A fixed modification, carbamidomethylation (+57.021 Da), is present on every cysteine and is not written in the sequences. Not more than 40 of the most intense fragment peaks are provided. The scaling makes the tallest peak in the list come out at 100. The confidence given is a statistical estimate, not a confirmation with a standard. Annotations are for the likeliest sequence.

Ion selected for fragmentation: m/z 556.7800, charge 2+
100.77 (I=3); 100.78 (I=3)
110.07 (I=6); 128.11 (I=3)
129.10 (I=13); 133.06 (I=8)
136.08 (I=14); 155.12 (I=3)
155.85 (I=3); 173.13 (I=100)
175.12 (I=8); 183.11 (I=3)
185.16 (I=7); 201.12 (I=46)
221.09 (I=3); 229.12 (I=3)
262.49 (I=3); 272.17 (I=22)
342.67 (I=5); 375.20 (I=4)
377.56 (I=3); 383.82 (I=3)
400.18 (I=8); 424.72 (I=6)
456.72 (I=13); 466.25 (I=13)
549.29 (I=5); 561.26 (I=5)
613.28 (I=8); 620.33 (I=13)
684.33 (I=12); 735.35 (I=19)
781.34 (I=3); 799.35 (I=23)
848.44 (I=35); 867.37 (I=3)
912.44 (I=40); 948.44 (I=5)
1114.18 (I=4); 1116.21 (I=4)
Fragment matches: 110.07 is H immonium, 173.13 is a2, 175.12 is y1, 183.11 is b2-H2O, 201.12 is b2, 229.12 is int(LD), 272.17 is y2, 342.67 is y6++, 400.18 is y7++, 424.72 is y8-CH4SO++, 456.72 is y8++, 466.25 is y4, 549.29 is y5-CH4SO, 613.28 is y5, 620.33 is y6-CH4SO, 684.33 is y6, 735.35 is y7-CH4SO, 781.34 is y7-H2O, 799.35 is y7, 848.44 is y8-CH4SO, 912.44 is y8
Candidate peptides:
  TVLDAM(ox)GHPR - 0.99
Chemical formula: C46H77N15O15S; Error: +0.9 ppm; Intensity explained: 81%; Backbone bonds with an ion: 7 of 9; Protein: Putative L-lactate dehydrogenase (lldD, P9WND5); Residues: 214-223; Organism: Mycobacterium tuberculosis; Neutral mass: 1111.545 Da

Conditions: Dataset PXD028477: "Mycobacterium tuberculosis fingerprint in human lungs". Species in the dataset: Homo sapiens and Mycobacterium tuberculosis H37Rv. EBC lyophilised; 35 µg protein in 5% SDS, TCEP/chloroacetamide, S-Trap trypsin digestion; nanoLC C18 50 cm, 60 min gradient, Q Exactive HF-X DDA top12 HCD; Mascot search against human and M. tuberculosis H37Rv. Conditions of this sample: material: exhaled breath condensate; extract: total protein, trypsin digest. Enzyme: trypsin. The peptides were measured on Q Exactive HF-X.